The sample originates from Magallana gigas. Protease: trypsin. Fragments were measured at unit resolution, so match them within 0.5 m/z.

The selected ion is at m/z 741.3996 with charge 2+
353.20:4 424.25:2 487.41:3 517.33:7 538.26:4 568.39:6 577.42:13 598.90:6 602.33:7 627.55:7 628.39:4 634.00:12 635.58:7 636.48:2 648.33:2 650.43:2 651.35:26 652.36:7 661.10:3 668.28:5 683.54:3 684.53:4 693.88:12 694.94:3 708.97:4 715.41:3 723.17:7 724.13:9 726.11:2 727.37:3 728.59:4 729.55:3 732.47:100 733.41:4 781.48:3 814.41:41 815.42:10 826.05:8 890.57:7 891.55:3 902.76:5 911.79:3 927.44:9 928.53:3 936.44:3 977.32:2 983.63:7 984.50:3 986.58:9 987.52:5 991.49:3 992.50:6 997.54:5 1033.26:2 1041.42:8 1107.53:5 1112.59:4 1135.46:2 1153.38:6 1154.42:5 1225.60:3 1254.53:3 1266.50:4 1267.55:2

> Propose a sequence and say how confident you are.
QQLANLPDDVQIK
Chance of being right: 0.99

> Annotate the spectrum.
m/z 353.20: b3-NH3+
m/z 424.25: b4-NH3+
m/z 487.41: y4+
m/z 538.26: b5-NH3+
m/z 602.33: y5+
m/z 650.43: b6-H2O+
m/z 651.35: b6-NH3+
m/z 652.36: b6-NH3+ iso1
m/z 732.47: parent-H2O++
m/z 814.41: y7+
m/z 815.42: y7+ iso1
m/z 927.44: y8+
m/z 928.53: y8+ iso1
m/z 1041.42: y9+
m/z 1112.59: y10+
m/z 1225.60: y11+

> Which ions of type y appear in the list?
y4, y5, y7, y8, y9, y10 and y11.

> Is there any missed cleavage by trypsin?
None.

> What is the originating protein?
RHD domain-containing protein (A0A8W8IF18), residues 517 to 529; it is shared, with other genes numbering 9.